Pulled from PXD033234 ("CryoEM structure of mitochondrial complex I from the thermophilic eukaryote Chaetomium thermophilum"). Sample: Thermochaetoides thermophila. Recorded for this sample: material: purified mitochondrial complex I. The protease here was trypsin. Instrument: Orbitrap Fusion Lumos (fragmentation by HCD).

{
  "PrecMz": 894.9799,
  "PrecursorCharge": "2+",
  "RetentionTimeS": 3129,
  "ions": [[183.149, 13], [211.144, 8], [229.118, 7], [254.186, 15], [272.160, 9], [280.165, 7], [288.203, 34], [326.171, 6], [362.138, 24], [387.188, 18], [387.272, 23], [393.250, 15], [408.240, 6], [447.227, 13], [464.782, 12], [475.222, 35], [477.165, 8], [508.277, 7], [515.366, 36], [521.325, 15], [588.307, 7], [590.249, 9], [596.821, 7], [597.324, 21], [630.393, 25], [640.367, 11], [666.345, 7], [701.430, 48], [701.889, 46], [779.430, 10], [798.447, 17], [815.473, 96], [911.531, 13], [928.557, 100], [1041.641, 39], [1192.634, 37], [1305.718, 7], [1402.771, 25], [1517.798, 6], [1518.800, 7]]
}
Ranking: {"SALDPLC[Trioxidation]LLNADKVIR": "90%"}
Mods: trioxidation on C7; Formula: C76H133N21O26S; Bond coverage: 12 of 15; Observed mass: 1787.945 Da
Annotation: 288.203: y2, 387.272: y3, 515.366: y4, 630.393: y5, 701.430: y6, 815.473: y7, 928.557: y8, 464.782: y8++, 1041.641: y9, 521.325: y9++, 1192.634: y10, 596.821: y10++, 1305.718: y11, 1402.771: y12, 701.889: y12++, 1517.798: y13, 272.160: b3, 387.188: b4, 597.324: b6, 798.447: y7-NH3, 911.531: y8-NH3, 588.307: y10-NH3++, 183.149: internal PL-CO, 211.144: internal PL, 229.118: internal LD, 326.171: internal LDP, 362.138: internal PLC[Trioxidation], 475.222: internal PLC[Trioxidation]L, 477.165: internal DPLC[Trioxidation], 1518.800: y13 iso1